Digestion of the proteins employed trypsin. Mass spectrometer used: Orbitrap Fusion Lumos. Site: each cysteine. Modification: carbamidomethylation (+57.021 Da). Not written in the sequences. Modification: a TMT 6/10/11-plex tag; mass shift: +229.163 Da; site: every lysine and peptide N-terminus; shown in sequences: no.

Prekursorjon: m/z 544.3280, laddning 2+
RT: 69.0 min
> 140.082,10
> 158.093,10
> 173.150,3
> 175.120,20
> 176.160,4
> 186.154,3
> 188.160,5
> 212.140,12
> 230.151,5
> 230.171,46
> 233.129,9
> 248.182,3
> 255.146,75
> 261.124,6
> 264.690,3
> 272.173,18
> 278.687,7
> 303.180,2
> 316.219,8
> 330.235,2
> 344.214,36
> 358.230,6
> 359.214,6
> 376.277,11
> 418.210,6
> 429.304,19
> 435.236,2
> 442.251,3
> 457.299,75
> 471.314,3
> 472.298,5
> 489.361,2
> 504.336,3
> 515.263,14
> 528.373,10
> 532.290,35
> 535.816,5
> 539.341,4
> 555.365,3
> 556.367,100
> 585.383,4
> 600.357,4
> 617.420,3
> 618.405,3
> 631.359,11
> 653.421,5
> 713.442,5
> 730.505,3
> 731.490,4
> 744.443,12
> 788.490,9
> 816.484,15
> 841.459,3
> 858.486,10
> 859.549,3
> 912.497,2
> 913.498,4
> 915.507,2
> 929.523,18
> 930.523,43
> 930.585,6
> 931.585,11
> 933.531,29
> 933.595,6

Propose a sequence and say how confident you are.
NLVPYPR
Estimated probability: 99%

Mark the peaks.
- y1-NH3, 158.093
- y1, 175.120
- intact tag, 230.171
- internal-PY-CO, 233.129
- y2-NH3, 255.146
- internal-PY, 261.124
- y2, 272.173
- a1, 316.219
- b1, 344.214
- y3-NH3, 418.210
- a2, 429.304
- y3, 435.236
- b2, 457.299
- y4-NH3, 515.263
- a3, 528.373
- y4, 532.290
- prec-NH3++, 535.816
- b3-NH3, 539.341
- b3, 556.367
- y5, 631.359
- b4, 653.421
- y6, 744.443
- a5, 788.490
- b5, 816.484

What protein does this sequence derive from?
Tubulin alpha chain-like 3 (Tubal3, Q3UX10), residues 265 to 271; number of other genes with the same peptide: 8.

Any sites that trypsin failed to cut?
Missed sites: 0.

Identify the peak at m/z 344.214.
For m/z 344.214, the assignment is b1: the first residue (N), charge 1+.